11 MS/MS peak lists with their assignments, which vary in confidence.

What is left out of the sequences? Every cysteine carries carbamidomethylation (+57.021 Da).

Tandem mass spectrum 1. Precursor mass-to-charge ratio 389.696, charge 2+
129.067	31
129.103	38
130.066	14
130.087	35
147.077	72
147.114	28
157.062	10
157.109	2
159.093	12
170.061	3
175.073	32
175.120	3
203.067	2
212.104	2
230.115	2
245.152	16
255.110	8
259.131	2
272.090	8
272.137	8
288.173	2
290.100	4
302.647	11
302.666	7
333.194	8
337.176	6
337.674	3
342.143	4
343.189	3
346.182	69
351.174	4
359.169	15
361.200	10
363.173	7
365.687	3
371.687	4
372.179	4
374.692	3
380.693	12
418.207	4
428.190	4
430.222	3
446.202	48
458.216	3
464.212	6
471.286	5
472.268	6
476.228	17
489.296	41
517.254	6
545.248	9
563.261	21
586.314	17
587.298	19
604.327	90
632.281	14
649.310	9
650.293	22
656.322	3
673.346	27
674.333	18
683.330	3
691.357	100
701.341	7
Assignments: 175.120 y1 +R | 333.194 y3 +GT | 489.296 y4 +R | 245.152 y4++ | 604.327 y5 +D | 302.666 y5++ | 691.357 y6 +S | 346.182 y6++ | 175.073 b2 +SS | 290.100 b3 +D | 446.202 b4 +R | 302.647 b6++ +GT | 157.109 y1-H2O | 471.286 y4-H2O | 472.268 y4-NH3 | 586.314 y5-H2O | 587.298 y5-NH3 | 673.346 y6-H2O | 674.333 y6-NH3 | 337.176 y6-H2O++ | 337.674 y6-NH3++ | 157.062 b2-H2O | 272.090 b3-H2O | 428.190 b4-H2O | 147.077 a2 | 418.207 a4 | 380.693 p-H2O++ | 203.067 SD internal | 272.137 DR internal | 359.169 SDR internal
Potential peptides:
  SSDRGTR	moderate

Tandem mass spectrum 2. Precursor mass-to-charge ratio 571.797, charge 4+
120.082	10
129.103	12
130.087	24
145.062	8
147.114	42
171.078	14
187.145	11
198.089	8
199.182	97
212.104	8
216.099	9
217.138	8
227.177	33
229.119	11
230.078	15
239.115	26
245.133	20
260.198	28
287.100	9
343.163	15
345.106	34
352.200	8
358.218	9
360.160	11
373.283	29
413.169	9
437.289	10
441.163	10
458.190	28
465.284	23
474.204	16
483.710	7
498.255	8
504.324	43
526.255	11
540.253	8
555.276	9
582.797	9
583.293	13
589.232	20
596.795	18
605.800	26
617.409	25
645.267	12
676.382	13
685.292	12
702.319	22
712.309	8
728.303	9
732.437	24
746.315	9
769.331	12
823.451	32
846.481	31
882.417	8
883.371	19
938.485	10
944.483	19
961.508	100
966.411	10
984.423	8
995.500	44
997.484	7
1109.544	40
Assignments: -
Potential peptides: unknown

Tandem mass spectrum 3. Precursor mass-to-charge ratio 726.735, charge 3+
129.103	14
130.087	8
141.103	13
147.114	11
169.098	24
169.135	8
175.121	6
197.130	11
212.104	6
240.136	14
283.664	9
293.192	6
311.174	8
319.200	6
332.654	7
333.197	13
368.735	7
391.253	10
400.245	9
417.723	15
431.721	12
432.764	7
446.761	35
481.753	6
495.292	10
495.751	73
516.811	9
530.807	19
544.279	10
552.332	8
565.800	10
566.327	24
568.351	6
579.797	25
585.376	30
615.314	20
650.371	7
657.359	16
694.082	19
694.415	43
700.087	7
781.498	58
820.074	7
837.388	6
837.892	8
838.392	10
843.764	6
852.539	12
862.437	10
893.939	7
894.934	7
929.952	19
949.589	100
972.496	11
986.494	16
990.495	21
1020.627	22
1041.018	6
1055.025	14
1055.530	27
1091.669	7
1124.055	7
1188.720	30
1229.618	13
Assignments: -
Potential peptides: not identified

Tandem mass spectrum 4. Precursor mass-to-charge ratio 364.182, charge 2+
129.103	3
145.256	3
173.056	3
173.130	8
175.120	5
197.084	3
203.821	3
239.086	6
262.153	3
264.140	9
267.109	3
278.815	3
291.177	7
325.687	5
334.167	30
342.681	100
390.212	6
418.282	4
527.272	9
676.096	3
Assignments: -
Potential peptides: unknown

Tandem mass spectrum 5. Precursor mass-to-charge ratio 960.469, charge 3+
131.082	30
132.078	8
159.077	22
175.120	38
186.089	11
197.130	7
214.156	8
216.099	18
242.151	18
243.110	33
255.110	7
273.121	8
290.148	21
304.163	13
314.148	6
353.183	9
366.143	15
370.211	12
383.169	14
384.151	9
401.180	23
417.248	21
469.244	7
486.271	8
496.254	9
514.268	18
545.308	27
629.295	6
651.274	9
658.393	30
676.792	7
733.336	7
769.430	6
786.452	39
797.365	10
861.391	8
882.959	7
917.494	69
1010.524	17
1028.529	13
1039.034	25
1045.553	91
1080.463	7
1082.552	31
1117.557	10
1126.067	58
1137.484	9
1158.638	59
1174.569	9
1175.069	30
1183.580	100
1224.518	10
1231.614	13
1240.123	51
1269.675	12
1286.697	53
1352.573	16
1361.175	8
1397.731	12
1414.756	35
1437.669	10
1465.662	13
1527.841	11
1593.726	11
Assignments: -
Potential peptides: no confident match

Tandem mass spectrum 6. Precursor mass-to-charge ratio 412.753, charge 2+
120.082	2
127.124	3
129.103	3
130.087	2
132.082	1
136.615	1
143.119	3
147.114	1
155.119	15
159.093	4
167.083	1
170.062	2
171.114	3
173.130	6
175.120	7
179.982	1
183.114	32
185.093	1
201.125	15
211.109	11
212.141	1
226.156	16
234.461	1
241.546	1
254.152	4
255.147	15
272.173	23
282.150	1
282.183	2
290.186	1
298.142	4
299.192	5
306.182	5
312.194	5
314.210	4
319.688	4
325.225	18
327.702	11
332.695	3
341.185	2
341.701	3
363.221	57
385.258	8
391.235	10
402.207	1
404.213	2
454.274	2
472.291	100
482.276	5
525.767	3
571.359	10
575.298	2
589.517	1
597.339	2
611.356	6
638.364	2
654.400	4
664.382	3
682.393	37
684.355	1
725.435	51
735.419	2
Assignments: -
Potential peptides: unidentified

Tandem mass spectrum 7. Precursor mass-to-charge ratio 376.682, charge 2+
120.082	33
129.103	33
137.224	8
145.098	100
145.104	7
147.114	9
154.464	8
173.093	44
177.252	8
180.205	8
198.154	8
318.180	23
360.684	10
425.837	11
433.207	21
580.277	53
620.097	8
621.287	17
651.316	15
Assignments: 147.114 y1 +K | 318.180 y3 +GN | 433.207 y4 +D | 580.277 y5 +F | 651.316 y6 +A | 173.093 b2 +TA | 129.103 y1-H2O | 145.098 a2 | 120.082 immonium F
Potential peptides:
  TAFDGNK	strong

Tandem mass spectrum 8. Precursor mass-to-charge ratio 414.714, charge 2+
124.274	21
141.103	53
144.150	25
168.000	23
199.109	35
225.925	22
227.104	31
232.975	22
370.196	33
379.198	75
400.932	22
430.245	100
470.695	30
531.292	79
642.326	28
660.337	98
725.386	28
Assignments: 430.245 y4 | 531.292 y5 +T | 660.337 y6 +E | 379.198 y7++ +P | 642.326 y6-H2O | 370.196 y7-H2O++ | 141.103 a2 | 199.109 TP internal | 227.104 PE internal
Potential peptides:
  APETPSAR	strong

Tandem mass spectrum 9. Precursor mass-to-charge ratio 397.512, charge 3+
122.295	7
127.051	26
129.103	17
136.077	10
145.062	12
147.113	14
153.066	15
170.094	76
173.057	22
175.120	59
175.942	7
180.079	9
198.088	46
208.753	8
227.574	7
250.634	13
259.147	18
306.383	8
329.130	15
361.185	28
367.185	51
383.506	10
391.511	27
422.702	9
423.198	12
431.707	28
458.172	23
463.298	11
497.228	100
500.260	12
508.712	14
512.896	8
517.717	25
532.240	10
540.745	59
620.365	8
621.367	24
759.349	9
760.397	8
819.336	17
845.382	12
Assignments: -
Potential peptides: unknown

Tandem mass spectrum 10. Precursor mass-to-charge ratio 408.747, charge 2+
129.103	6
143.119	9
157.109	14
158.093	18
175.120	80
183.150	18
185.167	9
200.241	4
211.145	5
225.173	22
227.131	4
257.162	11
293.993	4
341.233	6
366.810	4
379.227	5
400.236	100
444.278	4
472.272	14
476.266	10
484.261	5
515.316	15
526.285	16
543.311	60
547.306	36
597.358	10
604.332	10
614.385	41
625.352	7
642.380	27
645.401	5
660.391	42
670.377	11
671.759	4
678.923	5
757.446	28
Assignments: 175.120 y1 +R | 476.266 y4 +MAV | 547.306 y5 +A | 660.391 y6 +L | 341.233 b3 +RLA | 472.272 b4 +M | 543.311 b5 +A | 642.380 b6 +V | 157.109 y1-H2O | 158.093 y1-NH3 | 257.162 y2-NH3 | 526.285 b5-NH3 | 625.352 b6-NH3 | 444.278 a4 | 515.316 a5 | 614.385 a6 | 400.236 p-NH3++
Potential peptides:
  RLAMAVR	strong

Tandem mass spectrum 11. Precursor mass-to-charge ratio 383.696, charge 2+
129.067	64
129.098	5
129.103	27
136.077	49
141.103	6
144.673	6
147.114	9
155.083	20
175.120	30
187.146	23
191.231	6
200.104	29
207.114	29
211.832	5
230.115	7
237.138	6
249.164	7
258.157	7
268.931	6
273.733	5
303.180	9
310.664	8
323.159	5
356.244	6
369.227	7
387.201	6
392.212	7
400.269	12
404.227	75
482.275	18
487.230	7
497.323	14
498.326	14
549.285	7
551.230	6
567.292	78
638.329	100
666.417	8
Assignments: 175.120 y1 +R | 303.180 y2 +Q | 404.227 y3 +T | 567.292 y4 +Y | 638.329 y5 +A | 129.067 b2 +GA | 200.104 b3 +A | 387.201 y3-NH3 | 549.285 y4-H2O | 310.664 y5-H2O++ | 230.115 TQ internal | 136.077 immonium Y
Potential peptides:
  GAAYTQR	strong

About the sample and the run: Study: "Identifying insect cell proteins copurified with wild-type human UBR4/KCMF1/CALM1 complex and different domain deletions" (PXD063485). The sample derives from Trichoplusia ni. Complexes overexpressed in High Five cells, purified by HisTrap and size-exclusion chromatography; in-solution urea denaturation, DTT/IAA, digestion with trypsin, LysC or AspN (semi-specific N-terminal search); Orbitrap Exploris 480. Conditions of this sample: strain: High Five cells; material: purified recombinant human UBR4/KCMF1/CALM1 complex with copurified insect proteins; extract: HisTrap affinity and size-exclusion purification. The digest was prepared with trypsin. Acquisition details: instrument Orbitrap Exploris 480, fragmentation HCD.